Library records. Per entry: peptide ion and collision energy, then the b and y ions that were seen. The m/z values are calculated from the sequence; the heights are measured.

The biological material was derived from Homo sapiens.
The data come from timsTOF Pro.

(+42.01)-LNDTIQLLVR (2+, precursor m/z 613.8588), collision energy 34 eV
274.187/25 y2
385.172/47 b3
387.271/51 y3
486.219/16 b4
500.355/91 y4
599.304/49 b5
628.414/100 y5
741.498/74 y6
840.446/23 b7
842.546/80 y7
957.573/89 y8
1071.616/59 y9

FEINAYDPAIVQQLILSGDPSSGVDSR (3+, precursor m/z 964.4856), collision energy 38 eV
262.151/16 y2
377.178/18 y3
533.268/70 y5
575.282/39 b5
645.320/64 y13++
738.346/58 b6
765.892/71 y15++
804.385/75 y8
853.373/57 b7
879.455/36 y17++
919.412/40 y9
971.516/71 y19++
976.433/81 y10
1020.042/68 y20++
1021.463/16 b9
1063.465/30 y11
1134.547/100 b10
1176.549/30 y12
1233.615/13 b11
1602.816/47 b14

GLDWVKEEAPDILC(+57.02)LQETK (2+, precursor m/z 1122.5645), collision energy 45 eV
248.160/29 y2
286.140/40 b3
377.203/41 y3
472.219/50 b4
505.262/61 y4
571.287/100 b5
618.346/51 y5
699.382/18 b6
778.376/45 y6
828.425/53 b7
891.460/42 y7
957.468/45 b8
1004.544/23 y8
1028.505/58 b9
1119.571/27 y9
1125.557/18 b10
1216.624/73 y10
1240.584/11 b11
1287.661/28 y11
1353.668/14 b12
1416.704/16 y12
1466.753/29 b13
1545.746/20 y13
1673.841/21 y14